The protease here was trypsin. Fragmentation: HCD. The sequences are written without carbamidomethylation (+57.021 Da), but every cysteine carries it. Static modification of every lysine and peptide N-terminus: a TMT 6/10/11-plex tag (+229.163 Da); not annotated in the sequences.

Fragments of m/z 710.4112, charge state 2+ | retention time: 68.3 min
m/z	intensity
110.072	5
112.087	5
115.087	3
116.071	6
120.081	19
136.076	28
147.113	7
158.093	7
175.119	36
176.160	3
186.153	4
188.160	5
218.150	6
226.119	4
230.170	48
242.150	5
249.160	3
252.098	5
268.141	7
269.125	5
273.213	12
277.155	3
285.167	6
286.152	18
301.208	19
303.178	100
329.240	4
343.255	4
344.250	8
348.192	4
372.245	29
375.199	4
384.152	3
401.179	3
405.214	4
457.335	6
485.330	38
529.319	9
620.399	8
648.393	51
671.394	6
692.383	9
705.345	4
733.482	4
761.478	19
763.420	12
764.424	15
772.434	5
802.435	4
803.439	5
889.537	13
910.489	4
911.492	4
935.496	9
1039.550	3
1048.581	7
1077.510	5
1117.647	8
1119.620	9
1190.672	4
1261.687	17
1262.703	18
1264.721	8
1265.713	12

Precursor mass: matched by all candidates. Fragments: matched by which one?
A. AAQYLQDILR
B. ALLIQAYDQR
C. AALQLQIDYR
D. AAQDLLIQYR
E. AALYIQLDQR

(E)
The number of matched b and y ions is 5 for A, 5 for B, 7 for C, 5 for D and 13 for E.

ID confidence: confident
Peak identities:
* 112.087 = imm R-17
* 136.076 = imm Y
* 158.093 = y1-17
* 175.119 = y1
* 230.170 = intact tag
* 242.150 = internal IQ
* 249.160 = internal LY-28
* 273.213 = a1
* 277.155 = internal LY
* 285.167 = y2-18
* 286.152 = y2-17
* 301.208 = b1
* 303.178 = y2
* 344.250 = a2
* 348.192 = internal ALY
* 372.245 = b2
* 401.179 = y3-17
* 405.214 = internal YIQ
* 457.335 = a3
* 485.330 = b3
* 620.399 = a4
* 648.393 = b4
* 733.482 = a5
* 761.478 = b5
* 772.434 = y6
* 889.537 = b6
* 935.496 = y7
* 1048.581 = y8
* 1117.647 = b8
* 1119.620 = y9